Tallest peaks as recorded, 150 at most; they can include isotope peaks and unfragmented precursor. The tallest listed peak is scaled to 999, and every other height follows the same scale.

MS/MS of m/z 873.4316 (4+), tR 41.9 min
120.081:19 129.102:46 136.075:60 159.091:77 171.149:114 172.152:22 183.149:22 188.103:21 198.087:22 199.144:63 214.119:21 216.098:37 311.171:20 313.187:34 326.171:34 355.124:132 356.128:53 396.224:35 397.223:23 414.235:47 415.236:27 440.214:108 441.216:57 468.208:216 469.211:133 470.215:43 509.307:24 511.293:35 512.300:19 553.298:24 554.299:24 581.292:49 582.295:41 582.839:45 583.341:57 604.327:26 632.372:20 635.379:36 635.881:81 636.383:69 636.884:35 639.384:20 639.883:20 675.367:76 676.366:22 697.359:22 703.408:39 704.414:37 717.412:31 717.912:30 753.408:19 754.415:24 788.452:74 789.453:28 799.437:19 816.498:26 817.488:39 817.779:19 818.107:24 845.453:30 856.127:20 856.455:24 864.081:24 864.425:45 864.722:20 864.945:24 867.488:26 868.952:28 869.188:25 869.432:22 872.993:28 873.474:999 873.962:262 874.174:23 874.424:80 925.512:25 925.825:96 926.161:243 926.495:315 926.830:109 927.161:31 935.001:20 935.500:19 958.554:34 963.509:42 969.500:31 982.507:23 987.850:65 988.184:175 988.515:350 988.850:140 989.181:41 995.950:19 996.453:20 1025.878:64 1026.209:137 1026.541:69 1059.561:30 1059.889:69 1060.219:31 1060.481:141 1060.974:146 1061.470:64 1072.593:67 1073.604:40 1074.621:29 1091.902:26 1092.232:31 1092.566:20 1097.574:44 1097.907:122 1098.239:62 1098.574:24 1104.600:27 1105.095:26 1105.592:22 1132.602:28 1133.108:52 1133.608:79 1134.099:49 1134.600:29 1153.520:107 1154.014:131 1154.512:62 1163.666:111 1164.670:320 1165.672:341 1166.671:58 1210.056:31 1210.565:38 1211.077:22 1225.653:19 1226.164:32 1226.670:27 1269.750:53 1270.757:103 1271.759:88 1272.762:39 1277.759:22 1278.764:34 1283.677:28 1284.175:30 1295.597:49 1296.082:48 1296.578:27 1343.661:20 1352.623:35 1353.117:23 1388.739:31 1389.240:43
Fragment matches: 1060.974 [b18++ isotope]; 1060.481 [b18++]; 1154.014 [b19++ isotope]; 1153.520 [b19++]; 159.091 [imm W]; 675.367 [y6]; 788.452 [y7]; 1072.593 [y10]; 1061.470 [b18++ 2nd isotope]; 1154.512 [b19++ 2nd isotope]; 1295.597 [b22++]; 129.102 [y1-H2O]; 1073.604 [y10 isotope]; 1210.565 [b20++ isotope]; 958.554 [y9]; 1210.056 [b20++]; 789.453 [y7 isotope]; 604.327 [y5]; 869.188 [precursor-NH3++++]; 869.432 [precursor-NH3++++ isotope]; 676.366 [y6 isotope]; 996.453 [b17++ isotope]; 120.081 [imm F]; 995.950 [b17++]
Matches:
- DAFANERDTDWSLRQNAEWINGLIAAEKEK | 0.90
Chemical formula: C152H232N44O51 | Monoisotopic mass: 3489.6913 Da | Intensity explained: 14% | Bonds covered: 9 of 29 | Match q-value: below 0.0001 | Source protein: L-glutamate gamma-semialdehyde dehydrogenase (Amuc_2066, B2UPA5) | Residues: 497-526 | Order not fixed by the main ion series: D1-A17, A26-K30
Probable co-eluting peptide: VVNTLGEPIDGKGPIEAEAYYPVEKIASGIISR, 4+, precursor 872.22. Ions: 199.144 [b2]; 313.187 [b3]; 414.235 [b4]; 632.372 [y6]; 703.408 [y7]; 816.498 [y8]; 1269.750 [y12]

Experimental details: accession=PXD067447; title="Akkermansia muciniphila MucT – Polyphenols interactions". The sample derives from Akkermansia muciniphila ATCC BAA-835. Protein cleavage by trypsin. Tandem mass spectra were obtained on Orbitrap Exploris 480 by means of HCD fragmentation.